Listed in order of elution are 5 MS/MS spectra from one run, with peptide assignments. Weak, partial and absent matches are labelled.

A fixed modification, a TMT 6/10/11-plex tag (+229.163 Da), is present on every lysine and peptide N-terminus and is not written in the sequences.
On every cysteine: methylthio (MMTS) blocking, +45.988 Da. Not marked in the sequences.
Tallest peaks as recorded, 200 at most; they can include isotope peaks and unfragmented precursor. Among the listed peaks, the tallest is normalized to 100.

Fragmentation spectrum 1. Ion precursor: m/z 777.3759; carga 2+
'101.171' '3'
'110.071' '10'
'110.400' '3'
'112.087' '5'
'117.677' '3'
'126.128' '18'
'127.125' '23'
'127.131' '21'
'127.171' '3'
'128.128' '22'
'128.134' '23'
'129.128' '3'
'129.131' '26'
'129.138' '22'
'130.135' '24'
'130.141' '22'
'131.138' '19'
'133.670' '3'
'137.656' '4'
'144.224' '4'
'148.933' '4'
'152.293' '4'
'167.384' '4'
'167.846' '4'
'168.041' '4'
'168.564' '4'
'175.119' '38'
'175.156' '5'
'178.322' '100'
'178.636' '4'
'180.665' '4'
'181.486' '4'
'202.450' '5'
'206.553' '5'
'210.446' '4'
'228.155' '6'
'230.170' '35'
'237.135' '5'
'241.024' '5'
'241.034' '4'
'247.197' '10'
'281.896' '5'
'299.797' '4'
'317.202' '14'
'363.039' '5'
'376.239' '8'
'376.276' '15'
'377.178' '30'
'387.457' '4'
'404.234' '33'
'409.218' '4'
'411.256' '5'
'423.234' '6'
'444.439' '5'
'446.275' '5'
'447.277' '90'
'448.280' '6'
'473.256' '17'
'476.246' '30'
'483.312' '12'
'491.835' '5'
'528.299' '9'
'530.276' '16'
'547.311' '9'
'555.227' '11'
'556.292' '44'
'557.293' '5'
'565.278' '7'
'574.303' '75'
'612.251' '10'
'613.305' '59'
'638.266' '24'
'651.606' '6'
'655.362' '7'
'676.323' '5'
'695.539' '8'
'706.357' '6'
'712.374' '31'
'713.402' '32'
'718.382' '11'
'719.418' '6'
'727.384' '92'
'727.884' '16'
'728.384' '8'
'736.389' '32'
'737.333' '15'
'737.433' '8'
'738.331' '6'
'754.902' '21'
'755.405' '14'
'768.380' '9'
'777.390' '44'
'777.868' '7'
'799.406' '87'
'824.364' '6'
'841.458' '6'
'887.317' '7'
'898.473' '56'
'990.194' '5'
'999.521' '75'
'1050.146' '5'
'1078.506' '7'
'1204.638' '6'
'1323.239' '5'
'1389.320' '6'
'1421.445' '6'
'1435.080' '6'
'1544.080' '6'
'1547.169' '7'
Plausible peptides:
* SSCTVSVHVSDR at M+2 (confident)
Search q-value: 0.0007
Explained peaks:
ion	m/z
immonium H	110.071
immonium R-NH3	112.087
reporter ion	126.128
reporter ion	127.125
reporter ion	127.131
reporter ion	128.128
reporter ion	128.134
reporter ion	129.128
reporter ion	129.131
reporter ion	129.138
reporter ion	130.135
reporter ion	130.141
reporter ion	131.138
y1	175.119
tag ion	230.170
b1	317.202
a2	376.239
y3	377.178
b2	404.234
int. VSVH	423.234
y4	476.246
y5	613.305
y6	712.374
y7	799.406
y8	898.473
y9	999.521

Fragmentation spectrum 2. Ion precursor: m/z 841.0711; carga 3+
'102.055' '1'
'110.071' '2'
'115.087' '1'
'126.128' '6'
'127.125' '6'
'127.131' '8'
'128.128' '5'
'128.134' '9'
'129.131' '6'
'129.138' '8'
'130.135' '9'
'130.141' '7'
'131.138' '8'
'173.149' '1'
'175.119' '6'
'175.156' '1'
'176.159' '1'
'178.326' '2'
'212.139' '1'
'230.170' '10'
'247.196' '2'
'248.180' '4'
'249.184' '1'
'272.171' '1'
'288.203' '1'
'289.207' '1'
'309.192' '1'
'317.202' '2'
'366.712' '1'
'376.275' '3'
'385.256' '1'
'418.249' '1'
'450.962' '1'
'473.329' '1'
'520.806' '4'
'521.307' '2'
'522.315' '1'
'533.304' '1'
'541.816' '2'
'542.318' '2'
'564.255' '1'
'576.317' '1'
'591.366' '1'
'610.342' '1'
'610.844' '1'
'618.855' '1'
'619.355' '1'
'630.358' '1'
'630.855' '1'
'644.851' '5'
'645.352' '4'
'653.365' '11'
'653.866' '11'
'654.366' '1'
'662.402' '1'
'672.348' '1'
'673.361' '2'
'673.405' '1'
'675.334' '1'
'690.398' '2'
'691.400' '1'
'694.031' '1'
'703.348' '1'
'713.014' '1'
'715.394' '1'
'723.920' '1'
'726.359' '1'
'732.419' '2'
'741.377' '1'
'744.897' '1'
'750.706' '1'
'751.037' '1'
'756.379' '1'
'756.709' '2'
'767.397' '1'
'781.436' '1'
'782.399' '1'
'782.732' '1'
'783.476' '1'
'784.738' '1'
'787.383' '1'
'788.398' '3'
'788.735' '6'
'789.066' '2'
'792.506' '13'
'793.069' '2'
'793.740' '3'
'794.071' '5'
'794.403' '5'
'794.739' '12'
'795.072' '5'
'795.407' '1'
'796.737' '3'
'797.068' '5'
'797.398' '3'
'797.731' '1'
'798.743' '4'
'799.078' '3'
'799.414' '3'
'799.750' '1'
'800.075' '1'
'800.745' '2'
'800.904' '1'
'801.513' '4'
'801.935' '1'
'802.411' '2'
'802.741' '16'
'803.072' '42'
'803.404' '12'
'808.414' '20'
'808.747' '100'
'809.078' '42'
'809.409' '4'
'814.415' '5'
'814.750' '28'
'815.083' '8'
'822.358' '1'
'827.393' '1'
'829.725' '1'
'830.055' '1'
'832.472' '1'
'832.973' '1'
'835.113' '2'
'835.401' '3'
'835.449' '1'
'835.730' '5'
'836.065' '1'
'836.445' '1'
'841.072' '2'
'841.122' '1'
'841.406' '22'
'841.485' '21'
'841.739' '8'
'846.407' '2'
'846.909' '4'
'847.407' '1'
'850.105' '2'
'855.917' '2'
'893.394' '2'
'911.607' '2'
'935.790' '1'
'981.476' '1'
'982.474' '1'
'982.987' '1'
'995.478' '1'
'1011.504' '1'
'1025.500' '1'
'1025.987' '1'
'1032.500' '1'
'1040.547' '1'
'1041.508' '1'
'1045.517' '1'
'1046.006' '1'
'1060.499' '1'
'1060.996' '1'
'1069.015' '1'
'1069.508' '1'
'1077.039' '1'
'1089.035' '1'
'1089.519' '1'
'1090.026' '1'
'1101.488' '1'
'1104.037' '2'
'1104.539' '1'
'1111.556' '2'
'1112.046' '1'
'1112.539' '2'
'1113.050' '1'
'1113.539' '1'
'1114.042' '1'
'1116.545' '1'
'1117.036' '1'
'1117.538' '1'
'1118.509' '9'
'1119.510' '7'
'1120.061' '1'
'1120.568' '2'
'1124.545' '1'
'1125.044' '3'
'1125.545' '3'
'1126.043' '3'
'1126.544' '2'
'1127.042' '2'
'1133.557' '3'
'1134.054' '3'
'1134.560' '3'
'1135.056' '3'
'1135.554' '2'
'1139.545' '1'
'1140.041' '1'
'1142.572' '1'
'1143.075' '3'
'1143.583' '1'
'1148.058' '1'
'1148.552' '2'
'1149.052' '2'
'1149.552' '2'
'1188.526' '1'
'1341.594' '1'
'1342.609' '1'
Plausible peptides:
* STGTRPPRPGS(+79.97)PQACPNSSLR (fairly confident)
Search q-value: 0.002
Explained peaks:
ion	m/z
reporter ion	126.128
reporter ion	127.125
reporter ion	127.131
reporter ion	128.128
reporter ion	128.134
reporter ion	129.131
reporter ion	129.138
reporter ion	130.135
reporter ion	130.141
reporter ion	131.138
y1	175.119
tag ion	230.170
y2	288.203
a1	289.207
b1	317.202
b5(2+)	366.712
b2	418.249
b8-NH3(2+)	533.304
b8(2+)	541.816
b8(2+) isotope	542.318
b4	576.317
b10-NH3(2+)	610.342
b10-NH3(2+) isotope	610.844
b10(2+)	618.855
b11-H3PO4(2+)	653.365
b11-H3PO4(2+) isotope	653.866
b11-H3PO4(2+) 2nd isotope	654.366
y6	673.361
b5-NH3	715.394
b5	732.419
prec-H3PO4(3+)	808.414
y7	822.358
prec-NH3(3+)	835.401
prec-NH3(3+) isotope	835.730
prec-NH3(3+) 2nd isotope	836.065
prec(3+)	841.072
y16-H3PO4(2+)	846.407
y8	893.394
b17-H3PO4(2+)	981.476
y10-NH3	1101.488
y10	1118.509
y10 isotope	1119.510
y13-H3PO4	1341.594
y13-H3PO4 isotope	1342.609

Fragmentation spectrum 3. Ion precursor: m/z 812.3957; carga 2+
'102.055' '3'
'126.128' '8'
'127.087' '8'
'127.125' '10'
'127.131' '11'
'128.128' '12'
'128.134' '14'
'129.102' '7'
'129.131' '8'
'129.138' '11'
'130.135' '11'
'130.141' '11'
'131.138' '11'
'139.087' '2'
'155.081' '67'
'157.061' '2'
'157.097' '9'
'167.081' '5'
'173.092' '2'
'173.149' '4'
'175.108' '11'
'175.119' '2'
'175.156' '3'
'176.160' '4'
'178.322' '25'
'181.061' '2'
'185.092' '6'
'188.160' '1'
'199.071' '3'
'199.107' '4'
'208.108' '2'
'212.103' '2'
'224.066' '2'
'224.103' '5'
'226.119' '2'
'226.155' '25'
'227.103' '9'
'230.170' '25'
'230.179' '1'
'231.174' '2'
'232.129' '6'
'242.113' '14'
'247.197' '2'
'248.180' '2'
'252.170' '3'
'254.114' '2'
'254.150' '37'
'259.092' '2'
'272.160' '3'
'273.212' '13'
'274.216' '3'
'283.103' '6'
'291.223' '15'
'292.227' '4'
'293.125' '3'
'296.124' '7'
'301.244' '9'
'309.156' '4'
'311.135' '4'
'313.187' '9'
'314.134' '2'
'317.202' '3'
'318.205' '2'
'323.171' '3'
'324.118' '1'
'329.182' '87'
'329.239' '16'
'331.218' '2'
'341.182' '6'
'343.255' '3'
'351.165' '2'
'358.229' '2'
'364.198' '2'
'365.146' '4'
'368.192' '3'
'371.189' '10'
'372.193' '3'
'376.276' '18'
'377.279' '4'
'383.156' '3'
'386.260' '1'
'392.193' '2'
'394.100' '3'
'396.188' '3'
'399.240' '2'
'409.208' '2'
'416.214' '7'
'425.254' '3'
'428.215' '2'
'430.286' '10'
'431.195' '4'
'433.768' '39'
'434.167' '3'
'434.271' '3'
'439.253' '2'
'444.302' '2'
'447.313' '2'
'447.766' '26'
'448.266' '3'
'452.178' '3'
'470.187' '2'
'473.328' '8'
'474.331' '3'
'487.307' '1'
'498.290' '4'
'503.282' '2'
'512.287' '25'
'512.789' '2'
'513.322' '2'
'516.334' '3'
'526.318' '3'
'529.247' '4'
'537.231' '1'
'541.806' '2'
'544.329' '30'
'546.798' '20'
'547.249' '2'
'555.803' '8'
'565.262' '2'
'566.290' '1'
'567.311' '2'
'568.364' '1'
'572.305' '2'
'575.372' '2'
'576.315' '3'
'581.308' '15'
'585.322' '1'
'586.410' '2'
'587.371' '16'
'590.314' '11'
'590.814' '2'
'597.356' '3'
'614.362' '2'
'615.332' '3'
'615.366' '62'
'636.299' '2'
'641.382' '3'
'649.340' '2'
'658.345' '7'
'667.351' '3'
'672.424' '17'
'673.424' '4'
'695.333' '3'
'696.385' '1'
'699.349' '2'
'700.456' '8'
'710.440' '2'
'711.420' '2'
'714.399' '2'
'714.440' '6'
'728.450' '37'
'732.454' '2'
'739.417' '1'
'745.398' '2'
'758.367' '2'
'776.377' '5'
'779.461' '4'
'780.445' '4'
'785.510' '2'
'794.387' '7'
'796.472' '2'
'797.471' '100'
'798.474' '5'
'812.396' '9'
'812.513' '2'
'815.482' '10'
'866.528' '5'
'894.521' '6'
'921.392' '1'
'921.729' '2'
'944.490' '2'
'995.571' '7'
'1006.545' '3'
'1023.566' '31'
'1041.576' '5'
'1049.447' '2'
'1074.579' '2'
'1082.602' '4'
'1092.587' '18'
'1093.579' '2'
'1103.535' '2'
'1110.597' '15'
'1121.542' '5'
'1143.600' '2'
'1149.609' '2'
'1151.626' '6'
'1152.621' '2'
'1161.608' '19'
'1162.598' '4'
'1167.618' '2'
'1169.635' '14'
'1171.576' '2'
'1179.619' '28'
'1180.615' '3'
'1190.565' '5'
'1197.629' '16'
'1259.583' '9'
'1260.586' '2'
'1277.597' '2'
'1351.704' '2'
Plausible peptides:
* VTNAIS(+79.97)PESSPGVG (confident)
Explained peaks:
ion	m/z
immonium E	102.055
reporter ion	126.128
reporter ion	127.125
reporter ion	127.131
reporter ion	128.128
reporter ion	128.134
reporter ion	129.131
reporter ion	129.138
reporter ion	130.135
reporter ion	130.141
reporter ion	131.138
y2-H2O	157.097
y2	175.108
int. SPG-H2O	224.103
tag ion	230.170
tag ion isotope	231.174
y3	232.129
int. SPG	242.113
int. PGV	254.150
int. PES-H2O	296.124
a1	301.244
int. PES	314.134
y4	329.182
b1	329.239
int. SPGV	341.182
int. S(+79.97)PE	394.100
y5	416.214
b2	430.286
a3	516.334
b3-H2O	526.318
b3	544.329
a4	587.371
b4-H2O	597.356
b4	615.366
a5	700.456
b5-H2O	710.440
b5-NH3	711.420
b5	728.450
b6-H3PO4	797.471
b6-H3PO4 isotope	798.474
prec(2+)	812.396
b7-H3PO4	894.521
b8-H3PO4	1023.566
b8-H2O	1103.535
b9-H3PO4	1110.597
b8	1121.542
b9-H2O	1190.565
b10-H3PO4	1197.629
b10-H2O	1277.597
b12-H3PO4	1351.704

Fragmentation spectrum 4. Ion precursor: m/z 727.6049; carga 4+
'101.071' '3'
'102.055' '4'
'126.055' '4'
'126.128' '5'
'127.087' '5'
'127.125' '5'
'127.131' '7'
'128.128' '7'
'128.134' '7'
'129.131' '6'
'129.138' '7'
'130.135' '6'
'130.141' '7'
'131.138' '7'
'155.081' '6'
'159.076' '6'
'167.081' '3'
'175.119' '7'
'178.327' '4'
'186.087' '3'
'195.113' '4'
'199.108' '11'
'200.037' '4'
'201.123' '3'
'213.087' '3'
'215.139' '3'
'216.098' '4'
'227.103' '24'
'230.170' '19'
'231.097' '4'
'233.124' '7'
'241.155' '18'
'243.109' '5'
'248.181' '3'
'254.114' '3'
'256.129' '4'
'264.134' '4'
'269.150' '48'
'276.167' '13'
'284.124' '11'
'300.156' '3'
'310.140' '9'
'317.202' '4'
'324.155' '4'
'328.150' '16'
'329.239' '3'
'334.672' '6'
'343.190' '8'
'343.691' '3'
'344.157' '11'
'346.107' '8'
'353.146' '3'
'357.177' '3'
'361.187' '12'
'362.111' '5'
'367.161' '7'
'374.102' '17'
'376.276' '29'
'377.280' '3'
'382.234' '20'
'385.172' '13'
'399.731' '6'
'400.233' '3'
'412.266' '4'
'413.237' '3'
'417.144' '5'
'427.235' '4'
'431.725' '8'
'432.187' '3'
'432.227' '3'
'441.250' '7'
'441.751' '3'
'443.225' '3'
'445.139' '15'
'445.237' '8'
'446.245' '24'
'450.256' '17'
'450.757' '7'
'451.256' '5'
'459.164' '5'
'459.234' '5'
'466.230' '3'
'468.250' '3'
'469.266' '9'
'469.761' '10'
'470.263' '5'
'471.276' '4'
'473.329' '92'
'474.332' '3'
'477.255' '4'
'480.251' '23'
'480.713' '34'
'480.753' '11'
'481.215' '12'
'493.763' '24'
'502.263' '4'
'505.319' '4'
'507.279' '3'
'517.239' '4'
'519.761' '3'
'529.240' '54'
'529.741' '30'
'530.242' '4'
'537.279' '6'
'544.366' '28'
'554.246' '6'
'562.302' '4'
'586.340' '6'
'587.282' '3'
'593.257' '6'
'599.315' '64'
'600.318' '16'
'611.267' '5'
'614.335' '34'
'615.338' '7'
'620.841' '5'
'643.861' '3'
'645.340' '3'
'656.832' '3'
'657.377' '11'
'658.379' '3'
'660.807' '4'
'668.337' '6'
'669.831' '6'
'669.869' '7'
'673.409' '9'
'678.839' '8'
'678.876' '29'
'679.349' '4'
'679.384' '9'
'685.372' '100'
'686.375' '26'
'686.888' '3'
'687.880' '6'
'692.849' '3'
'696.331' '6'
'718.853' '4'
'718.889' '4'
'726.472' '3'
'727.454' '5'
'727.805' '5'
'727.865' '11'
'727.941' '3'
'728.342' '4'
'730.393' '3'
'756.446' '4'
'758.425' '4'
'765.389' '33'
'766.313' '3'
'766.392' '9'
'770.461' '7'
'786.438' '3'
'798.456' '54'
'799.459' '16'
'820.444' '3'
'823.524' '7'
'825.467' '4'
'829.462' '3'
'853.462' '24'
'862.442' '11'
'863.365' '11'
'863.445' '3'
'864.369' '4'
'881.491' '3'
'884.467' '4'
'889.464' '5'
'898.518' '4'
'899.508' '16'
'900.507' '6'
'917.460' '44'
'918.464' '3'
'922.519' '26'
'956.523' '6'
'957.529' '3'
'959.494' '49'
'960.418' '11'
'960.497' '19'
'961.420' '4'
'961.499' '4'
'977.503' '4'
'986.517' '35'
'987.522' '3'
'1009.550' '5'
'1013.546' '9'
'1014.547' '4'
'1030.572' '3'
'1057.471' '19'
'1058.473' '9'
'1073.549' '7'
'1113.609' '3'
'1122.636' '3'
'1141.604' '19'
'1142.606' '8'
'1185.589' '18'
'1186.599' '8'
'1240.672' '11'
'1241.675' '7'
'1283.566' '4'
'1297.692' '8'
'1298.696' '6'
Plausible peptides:
* SEPAAITGGQVGPETPEPPPS(+79.97)PPETR (confident)
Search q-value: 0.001
Explained peaks:
ion	m/z
immonium Q	101.071
immonium E	102.055
reporter ion	126.128
int. GP-CO	127.087
reporter ion	127.125
reporter ion	127.131
reporter ion	128.128
reporter ion	128.134
reporter ion	129.131
reporter ion	129.138
reporter ion	130.135
reporter ion	130.141
reporter ion	131.138
int. GP	155.081
int. TG	159.076
y1	175.119
int. GQ	186.087
int. PP	195.113
int. TP	199.108
int. ET-H2O	213.087
int. IT	215.139
int. TGG	216.098
int. EP	227.103
tag ion	230.170
int. ET	231.097
int. GGQ	243.109
y2	276.167
int. GPE	284.124
int. PET-H2O	310.140
b1	317.202
int. PEP	324.155
int. PET	328.150
y6-H3PO4(2+)	334.672
int. TGGQ	344.157
int. PPS(+79.97)	362.111
int. GPET	385.172
y8-H3PO4(2+)	431.725
y7(2+)	432.187
y8-H3PO4(2+) isotope	432.227
b2	446.245
int. PPPS(+79.97)	459.164
y9-H3PO4(2+)	480.251
y8(2+)	480.713
y9-H3PO4(2+) isotope	480.753
y8(2+) isotope	481.215
y4	502.263
y9(2+)	529.240
y9(2+) isotope	529.741
y9(2+) 2nd isotope	530.242
int. PETPE	554.246
a4	586.340
y5	599.315
y5 isotope	600.318
b4	614.335
b4 isotope	615.338
a5	657.377
a5 isotope	658.379
y6-H3PO4	668.337
b5	685.372
b5 isotope	686.375
y7-H3PO4	765.389
y6	766.313
y7-H3PO4 isotope	766.392
a6	770.461
b6	798.456
b6 isotope	799.459
y8-H3PO4	862.442
y7	863.365
y8-H3PO4 isotope	863.445
y7 isotope	864.369
b7-H2O	881.491
b7	899.508
b7 isotope	900.507
b8	956.523
b8 isotope	957.529
y9-H3PO4	959.494
y8	960.418
y9-H3PO4 isotope	960.497
y8 isotope	961.420
y9-H3PO4 2nd isotope	961.499
b9	1013.546
b9 isotope	1014.547
y9	1057.471
y9 isotope	1058.473
a10	1113.609
b10	1141.604
b10 isotope	1142.606
y11-H3PO4	1185.589
y11-H3PO4 isotope	1186.599
b11	1240.672
b11 isotope	1241.675
y11	1283.566
b12	1297.692
b12 isotope	1298.696

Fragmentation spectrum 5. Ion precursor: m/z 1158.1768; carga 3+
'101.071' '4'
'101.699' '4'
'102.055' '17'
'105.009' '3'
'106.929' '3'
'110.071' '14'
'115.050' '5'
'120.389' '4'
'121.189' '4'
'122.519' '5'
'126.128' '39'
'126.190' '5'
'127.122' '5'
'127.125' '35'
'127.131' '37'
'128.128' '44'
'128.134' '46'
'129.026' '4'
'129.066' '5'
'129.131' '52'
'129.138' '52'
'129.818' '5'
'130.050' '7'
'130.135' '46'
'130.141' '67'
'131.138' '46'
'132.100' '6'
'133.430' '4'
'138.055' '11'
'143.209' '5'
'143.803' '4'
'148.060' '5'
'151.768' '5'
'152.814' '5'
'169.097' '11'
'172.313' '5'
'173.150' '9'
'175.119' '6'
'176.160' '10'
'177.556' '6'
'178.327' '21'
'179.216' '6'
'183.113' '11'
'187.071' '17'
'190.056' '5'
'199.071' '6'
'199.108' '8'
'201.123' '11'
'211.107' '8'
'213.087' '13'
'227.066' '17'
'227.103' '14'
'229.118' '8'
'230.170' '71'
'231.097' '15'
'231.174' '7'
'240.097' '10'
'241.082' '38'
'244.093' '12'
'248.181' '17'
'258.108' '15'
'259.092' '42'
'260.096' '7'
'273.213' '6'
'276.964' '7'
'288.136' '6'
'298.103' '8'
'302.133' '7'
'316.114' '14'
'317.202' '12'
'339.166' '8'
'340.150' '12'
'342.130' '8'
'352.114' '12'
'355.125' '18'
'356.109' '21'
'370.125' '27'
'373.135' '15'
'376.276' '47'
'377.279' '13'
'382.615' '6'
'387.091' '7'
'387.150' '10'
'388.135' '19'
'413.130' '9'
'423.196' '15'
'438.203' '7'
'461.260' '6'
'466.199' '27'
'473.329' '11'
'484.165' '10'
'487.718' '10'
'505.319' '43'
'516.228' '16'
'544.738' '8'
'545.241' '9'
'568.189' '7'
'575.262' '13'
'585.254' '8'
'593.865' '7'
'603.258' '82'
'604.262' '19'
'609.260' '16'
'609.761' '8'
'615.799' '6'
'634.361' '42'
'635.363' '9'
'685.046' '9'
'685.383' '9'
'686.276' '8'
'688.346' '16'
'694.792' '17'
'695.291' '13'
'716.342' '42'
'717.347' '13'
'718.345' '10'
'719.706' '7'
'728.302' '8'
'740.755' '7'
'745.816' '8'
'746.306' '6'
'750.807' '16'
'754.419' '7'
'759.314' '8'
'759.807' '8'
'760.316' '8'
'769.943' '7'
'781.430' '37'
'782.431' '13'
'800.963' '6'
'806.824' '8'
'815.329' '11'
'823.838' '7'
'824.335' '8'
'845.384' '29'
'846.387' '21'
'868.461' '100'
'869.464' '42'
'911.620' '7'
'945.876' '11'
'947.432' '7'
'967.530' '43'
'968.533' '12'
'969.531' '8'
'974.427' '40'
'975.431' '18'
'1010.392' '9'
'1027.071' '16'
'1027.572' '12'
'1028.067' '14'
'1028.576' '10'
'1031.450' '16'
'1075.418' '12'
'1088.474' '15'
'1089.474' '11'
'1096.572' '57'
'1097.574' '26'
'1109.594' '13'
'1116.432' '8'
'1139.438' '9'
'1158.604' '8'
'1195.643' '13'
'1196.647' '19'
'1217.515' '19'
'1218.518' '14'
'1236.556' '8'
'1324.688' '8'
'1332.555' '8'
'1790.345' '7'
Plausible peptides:
* SCHLEEGGEN(+0.98)GEEGGEEEEVEVSFEEK (doubtful)
Explained peaks:
ion	m/z
immonium E	102.055
immonium H	110.071
int. GG	115.050
reporter ion	126.128
reporter ion	127.122
reporter ion	127.125
reporter ion	127.131
reporter ion	128.128
reporter ion	128.134
reporter ion	129.131
reporter ion	129.138
reporter ion	130.135
reporter ion	130.141
reporter ion	131.138
int. EG	187.071
int. EV-CO	201.123
int. EV-H2O	211.107
int. EV	229.118
tag ion	230.170
int. EE-CO	231.097
tag ion isotope	231.174
int. EE-H2O	241.082
int. EGG	244.093
int. EE	259.092
int. EE isotope	260.096
int. EEG-H2O	298.103
b3(2+)	302.133
int. EEG	316.114
b1	317.202
int. EEE-H2O	370.125
int. EEGG	373.135
y1	376.276
y1 isotope	377.279
int. EEE	388.135
b5(2+)	423.196
a2	438.203
b2	466.199
b6(2+)	487.718
y2	505.319
b7(2+)	516.228
b8(2+)	544.738
b8(2+) isotope	545.241
a3	575.262
b3-H2O	585.254
b3	603.258
b3 isotope	604.262
b9(2+)	609.260
b9(2+) isotope	609.761
y3	634.361
y3 isotope	635.363
b11-H2O(2+)	686.276
a4	688.346
b4	716.342
b4 isotope	717.347
b4 2nd isotope	718.345
b12-H2O(2+)	750.807
b12(2+)	759.807
y4	781.430
y4 isotope	782.431
b13-H2O(2+)	815.329
b13(2+)	824.335
b5	845.384
b5 isotope	846.387
y5	868.461
y5 isotope	869.464
b16(2+)	945.876
y6	967.530
y6 isotope	968.533
y6 2nd isotope	969.531
b6	974.427
b6 isotope	975.431
b17(2+)	1010.392
b7	1031.450
b8	1088.474
b8 isotope	1089.474
y7	1096.572
y7 isotope	1097.574
b19(2+)	1139.438
y8	1195.643
b9	1217.515
b9 isotope	1218.518
y9	1324.688

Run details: The sample comes from Mus musculus. Tissue proteins extracted, trypsin digested, TMT 10-plex labeled and pooled; acetyl-lysine immunoaffinity enrichment, then TiO2 phosphopeptide enrichment of flow-through; 2D nanoLC-MS/MS on Dionex UltiMate 3000 with Orbitrap Fusion Lumos, MS2 quantification. The peptides result from digestion with trypsin. The data come from Orbitrap Fusion Lumos.